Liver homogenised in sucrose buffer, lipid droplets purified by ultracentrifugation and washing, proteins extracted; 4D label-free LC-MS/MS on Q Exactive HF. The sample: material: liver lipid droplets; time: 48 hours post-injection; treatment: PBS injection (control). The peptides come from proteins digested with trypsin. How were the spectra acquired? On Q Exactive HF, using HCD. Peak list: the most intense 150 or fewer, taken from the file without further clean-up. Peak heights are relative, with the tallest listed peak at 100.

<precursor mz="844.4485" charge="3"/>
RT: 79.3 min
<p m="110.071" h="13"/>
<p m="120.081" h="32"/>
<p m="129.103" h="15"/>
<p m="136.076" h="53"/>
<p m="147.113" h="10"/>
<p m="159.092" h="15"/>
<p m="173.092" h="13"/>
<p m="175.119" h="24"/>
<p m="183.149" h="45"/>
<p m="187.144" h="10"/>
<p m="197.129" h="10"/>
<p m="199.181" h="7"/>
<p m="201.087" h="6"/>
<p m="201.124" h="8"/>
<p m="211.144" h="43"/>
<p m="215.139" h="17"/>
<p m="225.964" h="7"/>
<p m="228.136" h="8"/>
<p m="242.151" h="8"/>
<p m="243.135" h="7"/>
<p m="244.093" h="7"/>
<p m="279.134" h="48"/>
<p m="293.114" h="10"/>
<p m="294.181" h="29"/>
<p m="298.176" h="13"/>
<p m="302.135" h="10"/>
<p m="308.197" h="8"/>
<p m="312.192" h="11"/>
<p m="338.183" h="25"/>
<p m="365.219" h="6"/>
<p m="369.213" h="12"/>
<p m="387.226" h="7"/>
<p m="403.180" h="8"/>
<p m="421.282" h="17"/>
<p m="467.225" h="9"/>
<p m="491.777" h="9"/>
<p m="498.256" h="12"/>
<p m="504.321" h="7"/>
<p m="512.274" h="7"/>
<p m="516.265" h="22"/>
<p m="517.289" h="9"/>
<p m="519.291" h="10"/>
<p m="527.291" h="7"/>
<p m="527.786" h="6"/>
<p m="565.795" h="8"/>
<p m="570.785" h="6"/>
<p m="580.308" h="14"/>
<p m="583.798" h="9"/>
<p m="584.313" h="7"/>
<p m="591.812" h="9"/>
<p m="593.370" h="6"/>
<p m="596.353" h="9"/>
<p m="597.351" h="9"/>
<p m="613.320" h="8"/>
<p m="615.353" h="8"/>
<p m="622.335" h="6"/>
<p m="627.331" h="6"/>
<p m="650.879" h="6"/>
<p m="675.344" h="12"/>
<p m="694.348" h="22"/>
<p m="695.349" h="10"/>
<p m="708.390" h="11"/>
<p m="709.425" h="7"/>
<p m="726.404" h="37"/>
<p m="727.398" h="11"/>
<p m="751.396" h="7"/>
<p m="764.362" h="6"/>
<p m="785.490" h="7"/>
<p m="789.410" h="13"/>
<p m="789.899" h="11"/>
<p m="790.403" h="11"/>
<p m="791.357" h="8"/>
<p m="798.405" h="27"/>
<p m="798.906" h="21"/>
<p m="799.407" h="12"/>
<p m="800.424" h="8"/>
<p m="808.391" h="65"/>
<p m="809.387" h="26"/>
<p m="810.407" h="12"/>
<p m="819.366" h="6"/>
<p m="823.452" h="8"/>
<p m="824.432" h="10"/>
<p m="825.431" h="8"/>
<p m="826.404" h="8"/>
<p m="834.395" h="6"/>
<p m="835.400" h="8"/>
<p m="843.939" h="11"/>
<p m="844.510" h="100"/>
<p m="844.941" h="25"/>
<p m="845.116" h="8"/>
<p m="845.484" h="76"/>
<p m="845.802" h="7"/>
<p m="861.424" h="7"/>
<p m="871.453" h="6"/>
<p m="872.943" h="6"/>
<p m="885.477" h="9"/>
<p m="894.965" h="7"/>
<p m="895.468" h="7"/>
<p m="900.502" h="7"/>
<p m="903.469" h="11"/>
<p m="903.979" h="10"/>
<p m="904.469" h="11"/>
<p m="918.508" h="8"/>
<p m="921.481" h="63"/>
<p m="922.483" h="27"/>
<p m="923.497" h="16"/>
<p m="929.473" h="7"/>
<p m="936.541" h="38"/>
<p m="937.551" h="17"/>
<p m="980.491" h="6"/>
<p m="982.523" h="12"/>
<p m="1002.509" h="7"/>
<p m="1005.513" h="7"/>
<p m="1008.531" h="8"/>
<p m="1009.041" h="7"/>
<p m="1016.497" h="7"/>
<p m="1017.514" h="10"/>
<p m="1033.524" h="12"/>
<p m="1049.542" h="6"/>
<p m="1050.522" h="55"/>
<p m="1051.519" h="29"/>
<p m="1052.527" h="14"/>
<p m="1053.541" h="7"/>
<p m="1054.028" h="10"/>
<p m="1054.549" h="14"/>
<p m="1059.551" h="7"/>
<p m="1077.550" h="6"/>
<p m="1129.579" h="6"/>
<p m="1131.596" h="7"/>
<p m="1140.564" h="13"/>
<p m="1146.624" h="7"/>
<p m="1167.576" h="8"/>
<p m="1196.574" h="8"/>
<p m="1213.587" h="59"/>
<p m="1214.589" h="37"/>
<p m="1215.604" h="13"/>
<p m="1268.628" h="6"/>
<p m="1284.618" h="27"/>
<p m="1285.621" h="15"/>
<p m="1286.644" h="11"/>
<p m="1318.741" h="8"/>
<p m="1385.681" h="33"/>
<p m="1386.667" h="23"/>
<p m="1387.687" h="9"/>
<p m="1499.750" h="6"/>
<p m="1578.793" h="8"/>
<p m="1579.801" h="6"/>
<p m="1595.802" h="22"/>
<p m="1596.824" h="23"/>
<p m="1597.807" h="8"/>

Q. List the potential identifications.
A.
1. LTTAEPIPLPLTAYELNNLEYR	high, 99%

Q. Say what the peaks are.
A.
* 808.391 = y6
* 921.481 = y7
* 1213.587 = y9
* 1050.522 = y8
* 136.076 = imm Y
* 183.149 = internal-PI-28
* 211.144 = internal-PI
* 936.541 = b9
* 726.404 = b7
* 1214.589 = y9 isotope
* 1385.681 = y11
* 294.181 = internal-PLT-18
* 1051.519 = y8 isotope
* 1284.618 = y10
* 798.405 = y13(2+)
* 922.483 = y7 isotope
* 809.387 = y6 isotope
* 338.183 = y2
* 175.119 = y1
* 694.348 = y5
* 516.265 = b5
* 1595.802 = y13
* 798.906 = y13(2+) isotope
* 937.551 = b9 isotope
* 215.139 = b2
* 421.282 = internal-PIPL
* 1285.621 = y10 isotope
* 1052.527 = y8 2nd isotope
* 580.308 = y4
* 173.092 = internal-TA
* 298.176 = b3-18
* 789.410 = y13-18(2+)
* 799.407 = y13(2+) 2nd isotope
* 498.256 = b5-18
* 369.213 = b4-18
* 708.390 = b7-18
* 903.469 = y15(2+)
* 312.192 = internal-PLT
* 790.403 = y13-17(2+) isotope
* 789.899 = y13-17(2+)
* 293.114 = internal-YE
* 695.349 = y5 isotope
* 197.129 = b2-18
* 187.144 = a2
* 903.979 = y15(2+) isotope
* 302.135 = internal-TAE
* 467.225 = y3
* 308.197 = internal-PIP
* 1318.741 = b13
* 1578.793 = y13-17
* 228.136 = internal-LN
* 403.180 = internal-TTAE
* 1008.531 = y17(2+)
* 1196.574 = y9-17
* 613.320 = b6
* 791.357 = y6-17
* 823.452 = b8
* 1009.041 = y17(2+) isotope
* 243.135 = internal-EL
* 894.965 = y15-17(2+)
* 387.226 = b4
* 895.468 = y15-17(2+) isotope
* 201.087 = internal-AE
* 1579.801 = y13-17 isotope

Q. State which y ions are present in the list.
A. y1, y2, y3, y4, y5, y6, y7, y8, y9, y10, y11, y13, y15 and y17.

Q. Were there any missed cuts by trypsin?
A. No.